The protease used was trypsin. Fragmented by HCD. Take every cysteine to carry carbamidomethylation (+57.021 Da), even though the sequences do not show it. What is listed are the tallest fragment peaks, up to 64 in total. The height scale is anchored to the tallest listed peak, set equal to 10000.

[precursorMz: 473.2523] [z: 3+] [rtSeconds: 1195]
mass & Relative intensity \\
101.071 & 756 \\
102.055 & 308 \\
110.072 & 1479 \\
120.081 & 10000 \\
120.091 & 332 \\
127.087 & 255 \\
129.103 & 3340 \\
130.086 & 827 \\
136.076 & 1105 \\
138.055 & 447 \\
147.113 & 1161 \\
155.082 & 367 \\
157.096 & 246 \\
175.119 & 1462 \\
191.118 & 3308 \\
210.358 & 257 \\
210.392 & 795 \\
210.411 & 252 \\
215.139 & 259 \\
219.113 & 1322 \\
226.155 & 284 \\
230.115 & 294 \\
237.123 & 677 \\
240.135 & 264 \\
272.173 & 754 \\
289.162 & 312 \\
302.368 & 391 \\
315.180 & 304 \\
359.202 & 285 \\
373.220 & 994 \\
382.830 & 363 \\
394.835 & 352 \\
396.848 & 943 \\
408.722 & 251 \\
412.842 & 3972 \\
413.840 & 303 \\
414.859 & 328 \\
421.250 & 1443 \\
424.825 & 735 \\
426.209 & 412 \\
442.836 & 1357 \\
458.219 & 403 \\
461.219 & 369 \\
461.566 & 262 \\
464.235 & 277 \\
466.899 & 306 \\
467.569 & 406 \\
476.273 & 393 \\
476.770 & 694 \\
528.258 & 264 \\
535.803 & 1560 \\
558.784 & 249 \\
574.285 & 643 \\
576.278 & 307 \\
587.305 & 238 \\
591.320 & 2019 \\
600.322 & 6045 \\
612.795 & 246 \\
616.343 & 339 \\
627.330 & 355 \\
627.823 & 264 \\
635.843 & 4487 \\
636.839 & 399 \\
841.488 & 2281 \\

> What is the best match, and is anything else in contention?
FAETQPKKDTPR (prob. 99%)

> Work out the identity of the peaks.
101.071 = imm. Q, 102.055 = imm. E, 120.081 = imm. F, 175.119 = y1, 191.118 = a2, 219.113 = b2, 226.155 = int. PK, 230.115 = int. TQ, 272.173 = y2, 373.220 = y3, 421.250 = y7 2+, 476.273 = y8-H2O 2+, 476.770 = y8-NH3 2+, 535.803 = y9 2+, 591.320 = y10-H2O 2+, 600.322 = y10 2+, 616.343 = y5, 627.330 = y11-NH3 2+, 635.843 = y11 2+, 841.488 = y7

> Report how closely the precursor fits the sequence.
Computed m/z 473.2527, giving -0.7 ppm error.

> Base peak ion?
The ion imm. F gives the peak at m/z 120.081; it corresponds to the immonium ion of phenylalanine.

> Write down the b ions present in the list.
b2.

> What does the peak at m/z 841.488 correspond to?
m/z 841.488 is y7: the last 7 residues (PKKDTPR), charge 1+.